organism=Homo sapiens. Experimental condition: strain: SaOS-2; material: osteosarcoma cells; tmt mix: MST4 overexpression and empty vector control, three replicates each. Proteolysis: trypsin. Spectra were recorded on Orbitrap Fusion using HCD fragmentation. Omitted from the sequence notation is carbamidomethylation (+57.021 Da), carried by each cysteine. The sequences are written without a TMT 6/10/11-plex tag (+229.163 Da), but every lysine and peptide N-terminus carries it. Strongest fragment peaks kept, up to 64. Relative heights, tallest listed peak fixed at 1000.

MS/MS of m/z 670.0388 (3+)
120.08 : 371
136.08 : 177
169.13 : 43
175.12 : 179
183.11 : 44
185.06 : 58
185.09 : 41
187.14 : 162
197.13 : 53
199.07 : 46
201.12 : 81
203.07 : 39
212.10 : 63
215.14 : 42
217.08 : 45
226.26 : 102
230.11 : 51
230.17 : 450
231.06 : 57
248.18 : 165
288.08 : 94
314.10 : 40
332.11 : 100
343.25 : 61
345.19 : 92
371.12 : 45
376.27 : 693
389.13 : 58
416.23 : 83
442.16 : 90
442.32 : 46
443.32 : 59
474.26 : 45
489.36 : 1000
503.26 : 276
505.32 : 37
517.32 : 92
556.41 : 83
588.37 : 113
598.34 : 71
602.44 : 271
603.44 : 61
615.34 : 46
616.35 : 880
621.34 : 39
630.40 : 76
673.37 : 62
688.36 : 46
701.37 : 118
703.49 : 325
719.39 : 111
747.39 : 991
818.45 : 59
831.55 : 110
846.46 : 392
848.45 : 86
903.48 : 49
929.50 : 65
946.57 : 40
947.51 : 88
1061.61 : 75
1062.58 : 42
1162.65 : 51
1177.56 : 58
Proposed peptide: DASLMVTN[+0.9840]DGATILK - firm
Mods: deamidation on N8 | Calculated monoisotopic mass: 2007.0964 Da | Error: -0.9 ppm | Cleavages seen: 13 of 14 | Species: Homo sapiens
Assigned peaks:
internal-SL-18: 183.11
internal-TI-28: 187.14
internal-TI-18: 197.13
internal-TN[+0.9840]-18: 199.07
internal-SL: 201.12
internal-N[+0.9840]D-28: 203.07
internal-GAT-18: 212.10
internal-TI: 215.14
internal-TN[+0.9840]: 217.08
internal-GAT: 230.11
tag ion: 230.17
internal-N[+0.9840]D: 231.06
internal-N[+0.9840]DG: 288.08
internal-TN[+0.9840]D-18: 314.10
internal-TN[+0.9840]D: 332.11
b1: 345.19
y1: 376.27
internal-TN[+0.9840]DG: 389.13
b2: 416.23
y2: 489.36
b3: 503.26
b4-18: 598.34
y3: 602.44
b4: 616.35
y11-17^2+: 688.36
y4: 703.49
a5: 719.39
b5: 747.39
y6: 831.55
b6: 846.46
b7-18: 929.50
y7: 946.57
b7: 947.51
y8: 1061.61
y9: 1162.65
b9: 1177.56